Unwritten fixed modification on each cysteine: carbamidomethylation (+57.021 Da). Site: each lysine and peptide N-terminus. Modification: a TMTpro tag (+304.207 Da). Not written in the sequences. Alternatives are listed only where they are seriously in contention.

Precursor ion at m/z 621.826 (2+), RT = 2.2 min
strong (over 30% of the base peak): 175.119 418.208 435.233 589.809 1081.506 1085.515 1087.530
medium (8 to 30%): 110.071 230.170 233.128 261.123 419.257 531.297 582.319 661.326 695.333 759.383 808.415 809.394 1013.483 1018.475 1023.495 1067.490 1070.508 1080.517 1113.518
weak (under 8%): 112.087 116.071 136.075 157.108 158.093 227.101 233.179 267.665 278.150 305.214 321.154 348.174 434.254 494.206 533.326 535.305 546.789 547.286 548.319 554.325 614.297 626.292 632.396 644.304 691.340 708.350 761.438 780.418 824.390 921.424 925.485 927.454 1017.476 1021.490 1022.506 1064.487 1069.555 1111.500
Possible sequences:
1) ETCPYIR - very likely, 95%
PTMs: only the fixed ones
Elemental formula: C48[13C]7H88N12[15N]2O16S
Calculated monoisotopic mass: 1241.6399 Da
Explained intensity: 19%
Backbone bonds with an ion: 4 of 6
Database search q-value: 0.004
Source protein: Membrane cofactor protein (CD46, P15529)
Location: 97-103
Order taken from the database: P4-I6
Matched peaks:
112.087 immonium R-NH3
136.075 immonium Y
157.108 y1-H2O
158.093 y1-NH3
175.119 y1
305.214 tag ion
434.254 b1
531.297 y4-NH3
535.305 b2
548.319 y4
695.333 b3
708.350 y5
809.394 y6

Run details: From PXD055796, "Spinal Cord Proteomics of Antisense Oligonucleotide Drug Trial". The sample was obtained from Homo sapiens. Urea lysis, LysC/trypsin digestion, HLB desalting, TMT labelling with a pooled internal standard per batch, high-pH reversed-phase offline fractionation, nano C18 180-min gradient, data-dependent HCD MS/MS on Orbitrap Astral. Recorded for this sample: run type: fraction series; material: spinal cord tissue; extract: high-pH reversed-phase peptide fraction; fraction: 56. Proteolytic enzyme: trypsin. Spectra from Orbitrap Astral, fragmentation method HCD.